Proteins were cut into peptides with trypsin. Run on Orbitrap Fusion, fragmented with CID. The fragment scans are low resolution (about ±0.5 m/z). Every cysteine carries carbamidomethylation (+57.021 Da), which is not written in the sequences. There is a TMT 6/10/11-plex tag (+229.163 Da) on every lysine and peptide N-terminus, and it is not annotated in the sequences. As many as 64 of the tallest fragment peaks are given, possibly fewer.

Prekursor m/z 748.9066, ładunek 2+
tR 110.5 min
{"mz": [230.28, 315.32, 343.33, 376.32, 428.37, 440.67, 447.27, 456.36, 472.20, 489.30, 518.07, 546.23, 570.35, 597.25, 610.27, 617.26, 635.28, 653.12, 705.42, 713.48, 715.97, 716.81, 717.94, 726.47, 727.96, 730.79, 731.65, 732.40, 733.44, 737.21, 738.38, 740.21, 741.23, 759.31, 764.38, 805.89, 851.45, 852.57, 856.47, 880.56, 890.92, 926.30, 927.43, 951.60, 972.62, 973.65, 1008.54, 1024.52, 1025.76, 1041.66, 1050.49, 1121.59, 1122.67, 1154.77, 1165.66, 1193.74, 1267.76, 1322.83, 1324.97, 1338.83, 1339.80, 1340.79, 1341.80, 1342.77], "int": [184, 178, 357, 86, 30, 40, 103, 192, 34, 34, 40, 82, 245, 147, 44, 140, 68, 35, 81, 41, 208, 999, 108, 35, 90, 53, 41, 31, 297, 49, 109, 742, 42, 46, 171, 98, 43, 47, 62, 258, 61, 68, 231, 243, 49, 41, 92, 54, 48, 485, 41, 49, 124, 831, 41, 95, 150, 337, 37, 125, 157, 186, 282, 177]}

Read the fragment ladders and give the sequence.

The precursor at m/z 748.9066, charge 2+, has a neutral mass of 1495.799 Da.

Start at 19.018 (water plus a proton) and follow the y series from the C-terminus:
y ion 489.30: +470.28 = possibly K(+229.16) + L/I
y ion 546.23: +56.93 = G
y ion 617.26: +71.03 = A
y ion 764.38: +147.12 = F
y ion 927.43: +163.05 = Y
y ion 1041.66: +114.23 = N
y ion 1154.77: +113.11 = L/I
The last y ion falls 342.04 short of MH+, which corresponds to L/I with the terminal +229.16

b ladder from the N-terminus, baseline proton = 1.007:
b1 343.33: +342.32 = L/I with the terminal +229.16
b2 456.36: +113.03 = L/I
b3 570.35: +113.99 = N
b4 733.44: +163.09 = Y
b5 880.56: +147.12 = F
b6 951.60: +71.04 = A
b7 1008.54: +56.94 = G
b8 1122.67: +114.13 = N
b9 1193.74: +71.07 = A
b10 1322.83: +129.09 = E
What is left from the last b ion to MH+ less water: 155.97 = R

The matched peptide is ILNYFAGNAER, calculated mass 1495.799 Da. The masses do not tell L from I, so that choice is not read from the ladders.

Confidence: very high, 99%
Annotation:
ion	m/z
y4	489.30
y5	546.23
y6	617.26
y7	764.38
y8	927.43
y9	1041.66
y10	1154.77
b1	343.33
b2	456.36
b3	570.35
b4	733.44
b5	880.56
b6	951.60
b7	1008.54
b8	1122.67
b9	1193.74
b10	1322.83
y4-17	472.20
y9-17	1024.52
a1	315.32
a2	428.37
a4	705.42
a5	852.57
a9	1165.66
precursor-18^2	740.21